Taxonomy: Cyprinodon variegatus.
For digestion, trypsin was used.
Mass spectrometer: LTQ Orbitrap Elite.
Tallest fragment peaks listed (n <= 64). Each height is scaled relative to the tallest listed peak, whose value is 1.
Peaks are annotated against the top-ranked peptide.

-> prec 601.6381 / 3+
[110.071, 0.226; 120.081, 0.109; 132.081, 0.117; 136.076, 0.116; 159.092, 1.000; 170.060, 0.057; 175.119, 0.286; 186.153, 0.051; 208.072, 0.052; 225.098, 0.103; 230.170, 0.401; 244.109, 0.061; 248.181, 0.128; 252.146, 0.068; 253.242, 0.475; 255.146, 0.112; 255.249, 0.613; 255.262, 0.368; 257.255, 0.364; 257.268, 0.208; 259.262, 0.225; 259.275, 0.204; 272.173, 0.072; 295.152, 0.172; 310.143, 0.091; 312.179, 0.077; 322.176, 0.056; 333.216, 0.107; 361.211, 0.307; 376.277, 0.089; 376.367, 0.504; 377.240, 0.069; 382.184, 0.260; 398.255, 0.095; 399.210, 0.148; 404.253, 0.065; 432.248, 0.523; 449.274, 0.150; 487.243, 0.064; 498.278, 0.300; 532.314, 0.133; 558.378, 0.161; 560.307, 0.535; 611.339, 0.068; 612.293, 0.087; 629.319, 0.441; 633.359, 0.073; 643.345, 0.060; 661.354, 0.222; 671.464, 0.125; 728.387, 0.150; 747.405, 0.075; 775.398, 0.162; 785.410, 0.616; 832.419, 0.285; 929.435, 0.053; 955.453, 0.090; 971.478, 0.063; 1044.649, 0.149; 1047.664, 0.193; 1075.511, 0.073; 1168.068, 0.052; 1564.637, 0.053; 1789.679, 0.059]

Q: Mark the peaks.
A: 175.119 y1+ +R, 312.179 y2+ +H, 399.210 y3+ +S, 498.278 y4+ +V, 629.319 y5+ +M, 728.387 y6+ +V, 785.410 y7+ +G, 361.211 b1+ +[TMT6plex]-M, 432.248 b2+ +A, 560.307 b3+ +Q, 661.354 b4+ +T, 775.398 b5+ +N, 832.419 b6+ +G, 1075.511 b8+ +WG, 295.152 y2-NH3+, 382.184 y3-NH3+, 612.293 y5-NH3+, 643.345 b4-H2O+, 333.216 a1+, 404.253 a2+, 532.314 a3+, 633.359 a4+, 747.405 a5+, 225.098 int(SH), 244.109 int(GW), 110.071 imm(H), 159.092 imm(W), 230.170 cleaved tag

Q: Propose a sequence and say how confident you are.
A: [TMT6plex]-MAQTNGWGVMVSHR
Est. probability: 99%

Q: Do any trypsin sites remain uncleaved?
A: Zero missed sites.

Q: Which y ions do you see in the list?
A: y1, y2, y3, y4, y5, y6 and y7.

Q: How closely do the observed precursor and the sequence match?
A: +0.3 ppm, based on a calculated m/z of 601.6379.

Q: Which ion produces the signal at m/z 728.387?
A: m/z 728.387 corresponds to y6+, i.e. the last 6 residues (VMVSHR), charge 1+.